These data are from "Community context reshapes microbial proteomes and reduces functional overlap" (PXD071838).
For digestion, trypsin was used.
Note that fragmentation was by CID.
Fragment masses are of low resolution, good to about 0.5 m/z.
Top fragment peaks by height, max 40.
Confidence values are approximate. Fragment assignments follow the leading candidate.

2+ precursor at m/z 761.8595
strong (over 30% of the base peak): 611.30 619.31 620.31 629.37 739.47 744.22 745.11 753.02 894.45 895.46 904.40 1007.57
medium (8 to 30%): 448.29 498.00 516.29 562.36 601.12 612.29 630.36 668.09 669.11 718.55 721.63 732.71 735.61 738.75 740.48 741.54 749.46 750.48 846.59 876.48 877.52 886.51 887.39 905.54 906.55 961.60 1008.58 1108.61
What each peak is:
894.45,y8
619.31,y6
753.02,precursor-H2O++
904.40,b8
611.30,b6-H2O
895.46,y8 iso1
629.37,b6
1007.57,y9
620.31,y6 iso1
905.54,b8 iso1
886.51,b8-H2O
448.29,y4
1008.58,y9 iso1
612.29,b6-H2O iso1
562.36,y5
1108.61,y10
876.48,y8-H2O or a8
516.29,b5
887.39,b8-H2O iso1
630.36,b6 iso1
961.60,b9
ID: GLDETIQFGNGESR, probability 90%
Precursor mass error: -1.0 ppm | Explained intensity: 63% | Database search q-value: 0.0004 | From protein: ABC-type transport system involved in cytochrome bd biosynthesis, ATPase and permease components (SAMN02745229_03159, A0A1M6BIA0)